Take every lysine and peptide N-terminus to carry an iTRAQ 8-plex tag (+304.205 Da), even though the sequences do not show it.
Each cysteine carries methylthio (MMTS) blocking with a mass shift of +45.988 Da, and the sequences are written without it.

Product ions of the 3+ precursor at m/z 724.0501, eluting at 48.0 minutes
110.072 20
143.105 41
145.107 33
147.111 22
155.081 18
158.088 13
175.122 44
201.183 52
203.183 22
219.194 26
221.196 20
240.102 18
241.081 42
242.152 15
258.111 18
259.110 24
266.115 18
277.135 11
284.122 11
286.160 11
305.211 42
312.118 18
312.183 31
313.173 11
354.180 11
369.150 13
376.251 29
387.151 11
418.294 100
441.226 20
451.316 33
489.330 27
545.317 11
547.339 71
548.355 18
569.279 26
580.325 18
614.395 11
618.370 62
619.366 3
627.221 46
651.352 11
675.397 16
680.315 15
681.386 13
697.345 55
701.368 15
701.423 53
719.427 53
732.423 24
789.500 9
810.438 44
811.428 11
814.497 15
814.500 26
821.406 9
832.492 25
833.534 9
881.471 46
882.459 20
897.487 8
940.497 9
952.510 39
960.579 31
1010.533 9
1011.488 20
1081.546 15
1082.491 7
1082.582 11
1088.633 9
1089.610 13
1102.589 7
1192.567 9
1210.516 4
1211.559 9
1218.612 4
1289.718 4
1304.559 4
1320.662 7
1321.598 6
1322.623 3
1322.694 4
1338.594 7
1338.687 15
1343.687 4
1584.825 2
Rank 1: LEATLQEEAAIQQEHR
Estimated confidence: near certain
Calculated mass: 2169.1333 Da | Mass error: -2.2 ppm | Intensity explained: 48% | Protein: Mitochondrial proton/calcium exchanger protein (LETM1, O95202) | Residues: 466-481 | Taxon: Homo sapiens | Residues the ladder does not order: none
Peak annotations:
* 418.294 = b_1
* 547.339 = b_2
* 618.370 = b_3
* 697.345 = y_5
* 701.423 = b_4-H2O
* 719.427 = b_4
* 881.471 = y_7
* 810.438 = y_6
* 175.122 = y_1
* 952.510 = y_8
* 960.579 = b_6
* 312.183 = y_2
* 569.279 = y_4
* 832.492 = b_5
* 441.226 = y_3
* 110.072 = imm(H)
* 258.111 = internal QE
* 240.102 = internal QE-H2O
* 242.152 = internal LQ
* 680.315 = y_5-NH3
* 1081.546 = y_9
* 814.497 = b_5-H2O
* 1089.610 = b_7
* 387.151 = internal QEE
* 1192.567 = y_10-H2O
* 1320.662 = y_11-H2O
* 1321.598 = y_11-NH3
* 1289.718 = b_9
* 1343.687 = b_10-NH3
* 1584.825 = b_12-NH3

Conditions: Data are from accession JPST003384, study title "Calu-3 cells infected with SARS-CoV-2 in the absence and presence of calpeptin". The sample was taken from Homo sapiens. The peptides result from digestion with trypsin. Acquired on TripleTOF 5600.